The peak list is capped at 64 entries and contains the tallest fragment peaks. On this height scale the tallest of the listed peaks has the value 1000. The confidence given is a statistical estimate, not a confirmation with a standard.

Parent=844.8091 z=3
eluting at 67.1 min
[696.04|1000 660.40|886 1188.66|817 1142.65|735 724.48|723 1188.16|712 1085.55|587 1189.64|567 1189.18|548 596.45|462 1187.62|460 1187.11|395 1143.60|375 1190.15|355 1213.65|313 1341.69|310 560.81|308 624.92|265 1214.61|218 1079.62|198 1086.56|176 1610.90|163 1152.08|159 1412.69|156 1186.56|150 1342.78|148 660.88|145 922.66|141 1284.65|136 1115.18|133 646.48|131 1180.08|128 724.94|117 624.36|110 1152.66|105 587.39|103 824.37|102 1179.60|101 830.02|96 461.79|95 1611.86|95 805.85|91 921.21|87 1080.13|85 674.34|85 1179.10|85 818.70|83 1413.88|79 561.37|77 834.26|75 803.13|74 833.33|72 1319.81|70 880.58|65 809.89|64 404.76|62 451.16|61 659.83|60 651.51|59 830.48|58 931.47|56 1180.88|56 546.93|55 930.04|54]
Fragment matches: y(5)+ at 674.34, y(8)+ at 931.47, y(10)+ at 1085.55, y(11)+ at 1142.65, y(12)+ at 1213.65, y(13)+ at 1284.65, y(14)+ at 1341.69, y(15)+ at 1412.69, y(17)+ at 1610.90, y(17)++ at 805.85, b(2)++ at 404.76, b(3)+ at 922.66, b(3)++ at 461.79, b(5)++ at 560.81, b(6)++ at 596.45, b(7)++ at 624.92, b(8)+ at 1319.81, b(8)++ at 660.40, b(9)++ at 696.04, b(10)++ at 724.48, b(13)++ at 830.02, b(14)++ at 880.58, b(15)++ at 930.04, b(18)++ at 1115.18, b(19)++ at 1180.08, b(15)-H2O++ at 921.21, y(10)+ isotope at 1086.56, y(11)+ isotope at 1143.60, y(12)+ isotope at 1214.61, y(14)+ isotope at 1342.78, y(15)+ isotope at 1413.88, y(17)+ isotope at 1611.86
Top hit: (+304.21)-AK(+304.21)NPTAGAAGPGGTVWLAER
Estimated confidence: 0.99
Mods: a TMTpro tag on the N-terminus and a TMTpro tag on K2; Elemental formula: C100[13C]14H184N28[15N]4O32; Share of listed intensity explained: 57%; Bonds covered: 14 of 19; Organism: Streptomyces formicae; Termini: one end was not made by the enzyme

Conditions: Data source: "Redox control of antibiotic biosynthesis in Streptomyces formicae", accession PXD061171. The sample was obtained from Streptomyces formicae. The protease used was trypsin. Spectra from Orbitrap Eclipse, fragmentation method CID. The fragment scans are low resolution (about ±0.5 m/z).